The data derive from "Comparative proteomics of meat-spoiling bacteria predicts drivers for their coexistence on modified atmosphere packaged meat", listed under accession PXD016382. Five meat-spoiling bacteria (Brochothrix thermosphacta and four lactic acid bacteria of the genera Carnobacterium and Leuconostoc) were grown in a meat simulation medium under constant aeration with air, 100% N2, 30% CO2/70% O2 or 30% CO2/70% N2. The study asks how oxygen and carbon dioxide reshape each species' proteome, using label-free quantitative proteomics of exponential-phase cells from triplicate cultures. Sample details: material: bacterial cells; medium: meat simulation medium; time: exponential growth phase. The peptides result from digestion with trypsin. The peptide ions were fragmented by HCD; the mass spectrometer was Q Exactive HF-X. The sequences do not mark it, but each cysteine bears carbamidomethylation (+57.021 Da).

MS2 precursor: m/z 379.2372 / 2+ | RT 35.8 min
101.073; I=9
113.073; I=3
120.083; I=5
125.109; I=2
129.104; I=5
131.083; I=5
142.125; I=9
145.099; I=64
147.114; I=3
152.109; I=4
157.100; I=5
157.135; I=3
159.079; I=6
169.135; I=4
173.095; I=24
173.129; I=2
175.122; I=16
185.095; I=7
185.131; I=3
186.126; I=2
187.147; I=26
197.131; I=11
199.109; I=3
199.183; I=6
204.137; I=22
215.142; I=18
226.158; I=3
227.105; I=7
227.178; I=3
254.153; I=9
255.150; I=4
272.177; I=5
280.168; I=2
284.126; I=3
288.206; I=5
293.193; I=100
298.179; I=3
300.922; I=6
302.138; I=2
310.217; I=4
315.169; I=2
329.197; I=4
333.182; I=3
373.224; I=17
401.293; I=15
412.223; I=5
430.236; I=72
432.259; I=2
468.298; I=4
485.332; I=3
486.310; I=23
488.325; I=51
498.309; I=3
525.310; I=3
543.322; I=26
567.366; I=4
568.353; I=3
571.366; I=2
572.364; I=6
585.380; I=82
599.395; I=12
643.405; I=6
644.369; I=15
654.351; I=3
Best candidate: TAPSLIR
Estimated probability: 95%
Formula: C33H60N10O10; Theoretical neutral mass: 756.4494 Da; Matched intensity: 49%; Backbone bonds with an ion: 5 of 6
Ions assigned: a(2) at 145.10, internal PS-CO at 157.10, b(2) at 173.10, y(1) at 175.12, internal PS at 185.10, internal LI-CO at 199.18, internal LI at 227.18, internal PSL-H2O at 280.17, y(2) at 288.21, y(5)^2 at 293.19, internal PSL at 298.18, y(3) at 401.29, y(4) at 488.33, y(5)-H2O at 567.37, y(5)-NH3 at 568.35, y(5) at 585.38